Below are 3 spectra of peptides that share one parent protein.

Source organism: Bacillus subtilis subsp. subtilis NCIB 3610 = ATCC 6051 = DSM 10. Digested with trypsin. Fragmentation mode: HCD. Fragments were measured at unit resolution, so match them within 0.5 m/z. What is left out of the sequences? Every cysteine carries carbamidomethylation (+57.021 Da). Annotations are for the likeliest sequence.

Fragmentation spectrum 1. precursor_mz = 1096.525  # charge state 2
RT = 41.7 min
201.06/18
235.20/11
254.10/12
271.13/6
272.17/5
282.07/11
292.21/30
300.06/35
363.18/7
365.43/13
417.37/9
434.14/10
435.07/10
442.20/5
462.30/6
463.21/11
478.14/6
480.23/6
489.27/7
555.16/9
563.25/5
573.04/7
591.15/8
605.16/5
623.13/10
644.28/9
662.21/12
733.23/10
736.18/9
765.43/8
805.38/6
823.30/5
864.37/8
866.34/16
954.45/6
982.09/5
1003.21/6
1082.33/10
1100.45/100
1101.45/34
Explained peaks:
b2: 201.06
b3-H2O: 282.07
b3: 300.06
b4: 463.21
y4: 478.14
a5: 563.25
b5-H2O: 573.04
b5: 591.15
b6-H2O: 644.28
b6: 662.21
b7: 733.23
y7: 765.43
b8: 864.37
y8: 866.34
y9: 1003.21
y10-H2O: 1082.33
y10: 1100.45
y10 13C: 1101.45
Potential peptides: {"EAVYQAAMLDPHTSAELSMK": "firm, 99%"}

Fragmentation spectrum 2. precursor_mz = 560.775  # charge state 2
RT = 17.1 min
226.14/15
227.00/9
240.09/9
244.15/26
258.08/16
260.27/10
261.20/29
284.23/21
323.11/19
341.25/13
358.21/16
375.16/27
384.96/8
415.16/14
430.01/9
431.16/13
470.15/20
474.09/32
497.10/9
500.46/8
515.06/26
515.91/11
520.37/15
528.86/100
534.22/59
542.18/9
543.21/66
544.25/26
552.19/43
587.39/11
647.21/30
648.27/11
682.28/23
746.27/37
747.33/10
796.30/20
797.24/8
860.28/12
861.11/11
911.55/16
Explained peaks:
y2-NH3: 244.15
y2: 261.20
y3-NH3: 358.21
y3: 375.16
y4: 474.09
b4: 534.22
precursor-H2O++: 552.19
y5: 587.39
b5: 647.21
b5 13C: 648.27
b6: 746.27
b6 13C: 747.33
b7: 860.28
Potential peptides: {"M(ox)RDDIVNNK": "firm, 99%"}

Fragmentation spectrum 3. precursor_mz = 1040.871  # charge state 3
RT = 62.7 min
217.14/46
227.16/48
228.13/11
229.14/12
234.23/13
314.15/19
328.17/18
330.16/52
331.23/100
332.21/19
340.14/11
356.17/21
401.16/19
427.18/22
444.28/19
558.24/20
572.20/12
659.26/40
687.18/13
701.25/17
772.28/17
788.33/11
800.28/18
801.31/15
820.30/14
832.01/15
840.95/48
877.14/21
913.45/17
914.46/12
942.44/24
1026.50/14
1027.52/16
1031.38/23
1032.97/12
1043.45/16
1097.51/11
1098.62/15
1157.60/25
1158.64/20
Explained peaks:
y2-NH3: 217.14
b2: 227.16
y3-NH3: 314.15
a3: 328.17
y6++: 330.16
y3: 331.23
b3: 356.17
b4: 427.18
y4: 444.28
y5 or b5: 558.24
y6: 659.26
b6: 687.18
y7: 772.28
b7: 788.33
y9: 942.44
y10-NH3: 1026.50
b9: 1031.38
y10: 1043.45
y11: 1157.60
y11 13C: 1158.64
Potential peptides: {"IIEAMETNEPFTFGGNVLNTGLITNLPSK": "firm, 99%"}

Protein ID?
Alpha-galactosidase (melA, O34645).

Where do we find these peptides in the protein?
MRDDIVNNK (292-300), IIEAMETNEPFTFGGNVLNTGLITNLPSK (314-342), EAVYQAAMLDPHTSAELSMK (392-411).

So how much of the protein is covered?
Covered: 58 of 432 residues = 13%.